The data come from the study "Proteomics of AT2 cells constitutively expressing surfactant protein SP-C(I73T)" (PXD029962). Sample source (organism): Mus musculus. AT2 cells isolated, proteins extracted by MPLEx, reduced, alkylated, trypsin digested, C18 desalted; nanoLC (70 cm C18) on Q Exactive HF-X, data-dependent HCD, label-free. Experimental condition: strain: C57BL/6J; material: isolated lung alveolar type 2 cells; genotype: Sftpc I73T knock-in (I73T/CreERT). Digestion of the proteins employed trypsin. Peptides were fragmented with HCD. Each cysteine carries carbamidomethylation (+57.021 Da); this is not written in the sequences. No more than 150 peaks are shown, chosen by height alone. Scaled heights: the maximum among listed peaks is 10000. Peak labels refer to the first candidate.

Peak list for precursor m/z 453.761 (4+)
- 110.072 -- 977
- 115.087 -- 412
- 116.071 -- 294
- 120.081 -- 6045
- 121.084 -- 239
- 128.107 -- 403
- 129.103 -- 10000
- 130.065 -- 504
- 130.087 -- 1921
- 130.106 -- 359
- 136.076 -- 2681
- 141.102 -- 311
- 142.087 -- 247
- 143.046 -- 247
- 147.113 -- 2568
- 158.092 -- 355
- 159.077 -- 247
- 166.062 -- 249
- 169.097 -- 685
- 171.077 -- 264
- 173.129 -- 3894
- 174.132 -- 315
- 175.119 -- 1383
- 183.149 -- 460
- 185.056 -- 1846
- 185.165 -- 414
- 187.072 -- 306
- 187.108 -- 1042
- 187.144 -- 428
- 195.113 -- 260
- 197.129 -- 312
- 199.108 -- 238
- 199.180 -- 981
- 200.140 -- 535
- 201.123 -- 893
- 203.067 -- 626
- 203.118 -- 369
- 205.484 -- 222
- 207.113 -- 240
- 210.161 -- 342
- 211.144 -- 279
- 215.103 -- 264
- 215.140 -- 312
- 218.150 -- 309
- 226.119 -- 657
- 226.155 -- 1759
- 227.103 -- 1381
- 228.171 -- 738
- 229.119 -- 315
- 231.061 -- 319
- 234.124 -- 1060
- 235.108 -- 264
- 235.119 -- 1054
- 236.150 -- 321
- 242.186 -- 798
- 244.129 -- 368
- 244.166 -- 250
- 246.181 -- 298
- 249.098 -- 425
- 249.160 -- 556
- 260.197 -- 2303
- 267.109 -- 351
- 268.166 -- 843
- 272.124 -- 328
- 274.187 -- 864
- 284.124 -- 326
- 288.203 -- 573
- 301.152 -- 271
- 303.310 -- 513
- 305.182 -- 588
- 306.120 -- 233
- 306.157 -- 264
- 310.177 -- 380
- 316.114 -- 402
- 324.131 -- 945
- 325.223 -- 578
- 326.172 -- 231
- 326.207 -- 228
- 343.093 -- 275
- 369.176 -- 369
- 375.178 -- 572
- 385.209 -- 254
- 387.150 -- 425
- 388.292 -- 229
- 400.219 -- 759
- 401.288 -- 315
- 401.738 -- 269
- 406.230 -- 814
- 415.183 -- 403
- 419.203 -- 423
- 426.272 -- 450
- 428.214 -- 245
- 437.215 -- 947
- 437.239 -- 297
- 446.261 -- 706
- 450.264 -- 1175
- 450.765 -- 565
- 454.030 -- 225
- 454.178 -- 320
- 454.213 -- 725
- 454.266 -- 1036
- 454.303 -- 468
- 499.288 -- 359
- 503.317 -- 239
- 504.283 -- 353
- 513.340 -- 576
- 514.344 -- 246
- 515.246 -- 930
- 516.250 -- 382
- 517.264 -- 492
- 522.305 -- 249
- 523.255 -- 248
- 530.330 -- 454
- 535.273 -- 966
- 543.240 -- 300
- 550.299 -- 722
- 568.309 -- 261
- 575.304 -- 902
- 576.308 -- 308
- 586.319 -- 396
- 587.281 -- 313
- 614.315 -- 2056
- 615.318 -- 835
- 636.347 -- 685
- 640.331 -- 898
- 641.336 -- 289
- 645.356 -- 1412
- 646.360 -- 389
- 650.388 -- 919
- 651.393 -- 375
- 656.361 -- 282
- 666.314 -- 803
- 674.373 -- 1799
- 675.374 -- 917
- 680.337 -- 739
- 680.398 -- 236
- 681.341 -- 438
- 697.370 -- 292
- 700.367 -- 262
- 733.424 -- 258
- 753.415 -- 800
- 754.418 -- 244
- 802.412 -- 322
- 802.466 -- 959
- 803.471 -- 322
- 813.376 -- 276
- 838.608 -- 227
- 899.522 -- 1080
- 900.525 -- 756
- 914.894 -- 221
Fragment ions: 129.10 y1-H2O, 147.11 y1, 260.20 y2, 614.32 b6, 130.09 y1-NH3, 674.37 y6, 450.26 y8²⁺, 899.52 y8, 454.27 internal PKVE, 802.47 y7, 675.37 y6 13C, 575.30 y5, 640.33 internal PKVEGE, 268.17 b3-NH3, 615.32 b6 13C, 242.19 y2-H2O, 400.22 b4, 900.53 y8 13C, 228.17 b2, 446.26 y4, 325.22 internal PKV, 450.77 y8²⁺ 13C, 426.27 internal SLPK, 387.15 internal GDVD, 415.18 internal VEGE, 316.11 internal EGE, 586.32 a6, 499.29 b5, 130.11 y1-H2O 13C, 210.16 b2-H2O, 272.12 internal GDV, 803.47 y7 13C, 576.31 y5 13C, 641.34 internal PKVEGE 13C, 656.36 y6-H2O, 211.14 b2-NH3, 301.15 internal KGD, 401.74 y7²⁺
Proposed peptides:
- VKGDVDVSLPKVEGEIK (99%)
Chemical formula: C80H138N20O27; Calculated mass: 1811.0040 Da; Matched intensity: 37%; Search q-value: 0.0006; From protein: AHNAK nucleoprotein (Ahnak, E9Q616); Taxon: Mus musculus